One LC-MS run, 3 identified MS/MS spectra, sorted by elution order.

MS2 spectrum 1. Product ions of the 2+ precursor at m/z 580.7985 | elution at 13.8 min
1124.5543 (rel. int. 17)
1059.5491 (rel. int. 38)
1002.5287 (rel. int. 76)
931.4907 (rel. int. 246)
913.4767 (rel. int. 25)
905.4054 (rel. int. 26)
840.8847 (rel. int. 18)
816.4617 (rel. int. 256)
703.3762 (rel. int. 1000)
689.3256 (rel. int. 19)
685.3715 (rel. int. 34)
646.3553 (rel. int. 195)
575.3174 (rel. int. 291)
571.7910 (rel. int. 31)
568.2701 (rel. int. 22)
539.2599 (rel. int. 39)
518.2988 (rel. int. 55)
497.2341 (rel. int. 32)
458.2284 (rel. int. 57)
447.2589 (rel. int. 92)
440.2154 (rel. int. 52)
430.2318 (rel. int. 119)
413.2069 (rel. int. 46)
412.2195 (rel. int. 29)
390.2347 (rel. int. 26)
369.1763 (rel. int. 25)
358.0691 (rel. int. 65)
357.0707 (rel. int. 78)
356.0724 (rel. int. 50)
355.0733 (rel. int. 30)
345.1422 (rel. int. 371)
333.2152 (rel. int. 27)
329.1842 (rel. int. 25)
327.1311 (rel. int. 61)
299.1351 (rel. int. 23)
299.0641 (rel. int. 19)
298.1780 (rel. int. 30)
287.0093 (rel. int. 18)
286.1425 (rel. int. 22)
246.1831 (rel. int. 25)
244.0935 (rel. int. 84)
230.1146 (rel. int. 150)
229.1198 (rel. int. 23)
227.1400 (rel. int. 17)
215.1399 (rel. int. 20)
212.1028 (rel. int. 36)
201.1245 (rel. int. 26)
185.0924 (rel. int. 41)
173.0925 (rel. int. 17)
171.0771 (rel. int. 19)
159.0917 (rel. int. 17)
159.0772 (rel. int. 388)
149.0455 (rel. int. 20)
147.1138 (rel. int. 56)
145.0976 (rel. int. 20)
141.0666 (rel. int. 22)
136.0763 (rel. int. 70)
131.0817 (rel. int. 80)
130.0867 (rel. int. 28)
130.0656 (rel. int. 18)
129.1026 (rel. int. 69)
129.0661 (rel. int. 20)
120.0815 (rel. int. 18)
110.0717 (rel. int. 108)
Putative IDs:
1) TGADLGAGAGGSVK: 99%
Mass error: -0.7 ppm
Protein match: Nitrogen permease reactivator protein (NPR1, P22211)
Identified fragments:
1124.5543 (rel. int. 17) [?]
1059.5491 (rel. int. 38) [y13]
1002.5287 (rel. int. 76) [y12]
931.4907 (rel. int. 246) [y11]
913.4767 (rel. int. 25) [y11-H2O]
905.4054 (rel. int. 26) [?]
840.8847 (rel. int. 18) [?]
816.4617 (rel. int. 256) [y10]
703.3762 (rel. int. 1000) [y9]
689.3256 (rel. int. 19) [?]
685.3715 (rel. int. 34) [y9-H2O]
646.3553 (rel. int. 195) [y8]
575.3174 (rel. int. 291) [y7]
571.7910 (rel. int. 31) [p-H2O++]
568.2701 (rel. int. 22) [b7-H2O]
539.2599 (rel. int. 39) [?]
518.2988 (rel. int. 55) [y6]
497.2341 (rel. int. 32) [b6-H2O]
458.2284 (rel. int. 57) [b5]
447.2589 (rel. int. 92) [y5]
440.2154 (rel. int. 52) [b5-H2O]
430.2318 (rel. int. 119) [y5-NH3]
413.2069 (rel. int. 46) [?]
412.2195 (rel. int. 29) [?]
390.2347 (rel. int. 26) [y4]
369.1763 (rel. int. 25) [?]
358.0691 (rel. int. 65) [?]
357.0707 (rel. int. 78) [?]
356.0724 (rel. int. 50) [?]
355.0733 (rel. int. 30) [?]
345.1422 (rel. int. 371) [b4]
333.2152 (rel. int. 27) [y3]
329.1842 (rel. int. 25) [?]
327.1311 (rel. int. 61) [b4-H2O]
299.1351 (rel. int. 23) [?]
299.0641 (rel. int. 19) [?]
298.1780 (rel. int. 30) [?]
287.0093 (rel. int. 18) [?]
286.1425 (rel. int. 22) [int. DLG]
246.1831 (rel. int. 25) [y2]
244.0935 (rel. int. 84) [int. GAD]
230.1146 (rel. int. 150) [b3]
229.1198 (rel. int. 23) [int. DL]
227.1400 (rel. int. 17) [?]
215.1399 (rel. int. 20) [?]
212.1028 (rel. int. 36) [b3-H2O]
201.1245 (rel. int. 26) [int. DL-CO]
185.0924 (rel. int. 41) [?]
173.0925 (rel. int. 17) [?]
171.0771 (rel. int. 19) [?]
159.0917 (rel. int. 17) [?]
159.0772 (rel. int. 388) [b2]
149.0455 (rel. int. 20) [?]
147.1138 (rel. int. 56) [y1]
145.0976 (rel. int. 20) [?]
141.0666 (rel. int. 22) [b2-H2O]
136.0763 (rel. int. 70) [?]
131.0817 (rel. int. 80) [a2]
130.0867 (rel. int. 28) [y1-NH3]
130.0656 (rel. int. 18) [?]
129.1026 (rel. int. 69) [y1-H2O]
129.0661 (rel. int. 20) [int. GA]
120.0815 (rel. int. 18) [?]
110.0717 (rel. int. 108) [?]

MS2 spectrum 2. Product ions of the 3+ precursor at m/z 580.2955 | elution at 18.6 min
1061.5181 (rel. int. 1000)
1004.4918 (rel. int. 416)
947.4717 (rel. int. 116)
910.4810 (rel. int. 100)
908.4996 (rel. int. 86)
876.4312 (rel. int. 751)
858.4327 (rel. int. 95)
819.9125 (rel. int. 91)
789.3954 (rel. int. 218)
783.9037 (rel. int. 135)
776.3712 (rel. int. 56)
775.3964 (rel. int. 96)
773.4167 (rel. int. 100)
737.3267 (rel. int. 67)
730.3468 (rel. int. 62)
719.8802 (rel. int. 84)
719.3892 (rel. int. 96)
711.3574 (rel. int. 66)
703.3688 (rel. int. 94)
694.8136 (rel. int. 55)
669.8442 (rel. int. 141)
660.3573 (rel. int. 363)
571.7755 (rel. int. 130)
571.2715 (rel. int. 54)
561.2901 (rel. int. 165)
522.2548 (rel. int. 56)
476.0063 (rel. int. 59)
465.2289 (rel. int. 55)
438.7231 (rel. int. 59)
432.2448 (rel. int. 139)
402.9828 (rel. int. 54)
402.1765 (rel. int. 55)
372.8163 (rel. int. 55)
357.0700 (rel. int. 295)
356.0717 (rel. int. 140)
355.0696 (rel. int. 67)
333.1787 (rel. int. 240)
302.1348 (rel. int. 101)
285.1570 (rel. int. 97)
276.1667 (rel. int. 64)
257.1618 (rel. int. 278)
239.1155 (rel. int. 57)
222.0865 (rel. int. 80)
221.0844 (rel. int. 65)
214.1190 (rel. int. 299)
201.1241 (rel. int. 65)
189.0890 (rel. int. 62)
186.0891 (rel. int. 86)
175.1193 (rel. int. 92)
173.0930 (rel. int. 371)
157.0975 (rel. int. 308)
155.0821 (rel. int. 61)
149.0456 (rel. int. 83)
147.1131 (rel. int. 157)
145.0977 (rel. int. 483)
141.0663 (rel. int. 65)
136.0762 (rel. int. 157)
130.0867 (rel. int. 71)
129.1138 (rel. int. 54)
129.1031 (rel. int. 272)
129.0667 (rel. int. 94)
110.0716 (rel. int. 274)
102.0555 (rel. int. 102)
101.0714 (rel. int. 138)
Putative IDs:
1) TAEVSNNLHLQQEQK: 90%
Mass error: +0.1 ppm
Protein match: IMPACT family member YDL177C (YDL177C, Q12257)
Identified fragments:
1061.5181 (rel. int. 1000) [?]
1004.4918 (rel. int. 416) [?]
947.4717 (rel. int. 116) [?]
910.4810 (rel. int. 100) [y7]
908.4996 (rel. int. 86) [?]
876.4312 (rel. int. 751) [?]
858.4327 (rel. int. 95) [?]
819.9125 (rel. int. 91) [?]
789.3954 (rel. int. 218) [?]
783.9037 (rel. int. 135) [y13++]
776.3712 (rel. int. 56) [?]
775.3964 (rel. int. 96) [y13-NH3++]
773.4167 (rel. int. 100) [y6]
737.3267 (rel. int. 67) [?]
730.3468 (rel. int. 62) [?]
719.8802 (rel. int. 84) [?]
719.3892 (rel. int. 96) [y12++]
711.3574 (rel. int. 66) [?]
703.3688 (rel. int. 94) [?]
694.8136 (rel. int. 55) [?]
669.8442 (rel. int. 141) [y11++]
660.3573 (rel. int. 363) [?]
571.7755 (rel. int. 130) [?]
571.2715 (rel. int. 54) [?]
561.2901 (rel. int. 165) [?]
522.2548 (rel. int. 56) [?]
476.0063 (rel. int. 59) [?]
465.2289 (rel. int. 55) [?]
438.7231 (rel. int. 59) [?]
432.2448 (rel. int. 139) [?]
402.9828 (rel. int. 54) [?]
402.1765 (rel. int. 55) [?]
372.8163 (rel. int. 55) [?]
357.0700 (rel. int. 295) [?]
356.0717 (rel. int. 140) [?]
355.0696 (rel. int. 67) [?]
333.1787 (rel. int. 240) [?]
302.1348 (rel. int. 101) [b3]
285.1570 (rel. int. 97) [?]
276.1667 (rel. int. 64) [?]
257.1618 (rel. int. 278) [y2-H2O]
239.1155 (rel. int. 57) [?]
222.0865 (rel. int. 80) [?]
221.0844 (rel. int. 65) [?]
214.1190 (rel. int. 299) [?]
201.1241 (rel. int. 65) [?]
189.0890 (rel. int. 62) [?]
186.0891 (rel. int. 86) [?]
175.1193 (rel. int. 92) [?]
173.0930 (rel. int. 371) [b2]
157.0975 (rel. int. 308) [?]
155.0821 (rel. int. 61) [b2-H2O]
149.0456 (rel. int. 83) [?]
147.1131 (rel. int. 157) [y1]
145.0977 (rel. int. 483) [a2]
141.0663 (rel. int. 65) [?]
136.0762 (rel. int. 157) [?]
130.0867 (rel. int. 71) [y1-NH3]
129.1138 (rel. int. 54) [?]
129.1031 (rel. int. 272) [y1-H2O]
129.0667 (rel. int. 94) [?]
110.0716 (rel. int. 274) [H immonium]
102.0555 (rel. int. 102) [E immonium]
101.0714 (rel. int. 138) [Q immonium]

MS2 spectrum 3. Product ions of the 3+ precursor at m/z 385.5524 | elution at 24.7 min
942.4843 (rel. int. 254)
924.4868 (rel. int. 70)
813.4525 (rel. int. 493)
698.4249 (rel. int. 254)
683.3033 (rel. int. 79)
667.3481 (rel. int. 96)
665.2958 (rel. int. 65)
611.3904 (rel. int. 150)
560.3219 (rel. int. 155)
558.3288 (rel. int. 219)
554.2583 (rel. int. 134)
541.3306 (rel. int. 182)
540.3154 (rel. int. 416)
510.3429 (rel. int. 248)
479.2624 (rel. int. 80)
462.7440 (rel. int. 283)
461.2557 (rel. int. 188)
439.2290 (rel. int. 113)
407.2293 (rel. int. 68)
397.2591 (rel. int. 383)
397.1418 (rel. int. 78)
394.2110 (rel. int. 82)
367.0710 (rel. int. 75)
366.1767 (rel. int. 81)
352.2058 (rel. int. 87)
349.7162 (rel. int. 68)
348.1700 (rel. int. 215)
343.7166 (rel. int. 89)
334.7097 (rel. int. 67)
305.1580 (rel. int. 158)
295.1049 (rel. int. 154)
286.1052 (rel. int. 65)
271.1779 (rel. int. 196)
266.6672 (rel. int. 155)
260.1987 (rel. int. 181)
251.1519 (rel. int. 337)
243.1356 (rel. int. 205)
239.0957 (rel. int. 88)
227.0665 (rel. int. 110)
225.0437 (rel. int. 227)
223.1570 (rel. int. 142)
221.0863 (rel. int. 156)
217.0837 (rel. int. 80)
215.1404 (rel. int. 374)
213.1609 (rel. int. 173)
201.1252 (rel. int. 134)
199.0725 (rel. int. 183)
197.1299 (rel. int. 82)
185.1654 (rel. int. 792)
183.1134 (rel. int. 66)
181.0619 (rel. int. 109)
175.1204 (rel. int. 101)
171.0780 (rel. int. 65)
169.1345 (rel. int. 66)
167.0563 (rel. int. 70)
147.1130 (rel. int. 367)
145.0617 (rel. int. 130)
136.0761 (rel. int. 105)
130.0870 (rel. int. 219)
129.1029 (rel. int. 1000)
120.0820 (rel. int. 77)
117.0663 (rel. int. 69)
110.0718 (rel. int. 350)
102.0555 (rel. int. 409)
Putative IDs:
1) VLEDSTIHIK: 99%
Mass error: +0.9 ppm
Protein match: Squalene epoxidase ERG1 (ERG1, P32476)
Identified fragments:
942.4843 (rel. int. 254) [?]
924.4868 (rel. int. 70) [y8-H2O]
813.4525 (rel. int. 493) [y7]
698.4249 (rel. int. 254) [y6]
683.3033 (rel. int. 79) [?]
667.3481 (rel. int. 96) [?]
665.2958 (rel. int. 65) [?]
611.3904 (rel. int. 150) [y5]
560.3219 (rel. int. 155) [?]
558.3288 (rel. int. 219) [?]
554.2583 (rel. int. 134) [?]
541.3306 (rel. int. 182) [?]
540.3154 (rel. int. 416) [?]
510.3429 (rel. int. 248) [y4]
479.2624 (rel. int. 80) [?]
462.7440 (rel. int. 283) [y8-H2O++]
461.2557 (rel. int. 188) [?]
439.2290 (rel. int. 113) [b8-H2O++]
407.2293 (rel. int. 68) [y7++]
397.2591 (rel. int. 383) [y3]
397.1418 (rel. int. 78) [?]
394.2110 (rel. int. 82) [?]
367.0710 (rel. int. 75) [?]
366.1767 (rel. int. 81) [?]
352.2058 (rel. int. 87) [?]
349.7162 (rel. int. 68) [y6++]
348.1700 (rel. int. 215) [?]
343.7166 (rel. int. 89) [?]
334.7097 (rel. int. 67) [?]
305.1580 (rel. int. 158) [?]
295.1049 (rel. int. 154) [?]
286.1052 (rel. int. 65) [?]
271.1779 (rel. int. 196) [?]
266.6672 (rel. int. 155) [?]
260.1987 (rel. int. 181) [y2]
251.1519 (rel. int. 337) [?]
243.1356 (rel. int. 205) [?]
239.0957 (rel. int. 88) [?]
227.0665 (rel. int. 110) [?]
225.0437 (rel. int. 227) [?]
223.1570 (rel. int. 142) [?]
221.0863 (rel. int. 156) [?]
217.0837 (rel. int. 80) [?]
215.1404 (rel. int. 374) [?]
213.1609 (rel. int. 173) [b2]
201.1252 (rel. int. 134) [?]
199.0725 (rel. int. 183) [?]
197.1299 (rel. int. 82) [?]
185.1654 (rel. int. 792) [a2]
183.1134 (rel. int. 66) [?]
181.0619 (rel. int. 109) [?]
175.1204 (rel. int. 101) [?]
171.0780 (rel. int. 65) [?]
169.1345 (rel. int. 66) [?]
167.0563 (rel. int. 70) [?]
147.1130 (rel. int. 367) [y1]
145.0617 (rel. int. 130) [?]
136.0761 (rel. int. 105) [?]
130.0870 (rel. int. 219) [y1-NH3]
129.1029 (rel. int. 1000) [y1-H2O]
120.0820 (rel. int. 77) [?]
117.0663 (rel. int. 69) [?]
110.0718 (rel. int. 350) [H immonium]
102.0555 (rel. int. 409) [E immonium]

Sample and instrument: organism=Saccharomyces cerevisiae. enzyme=trypsin.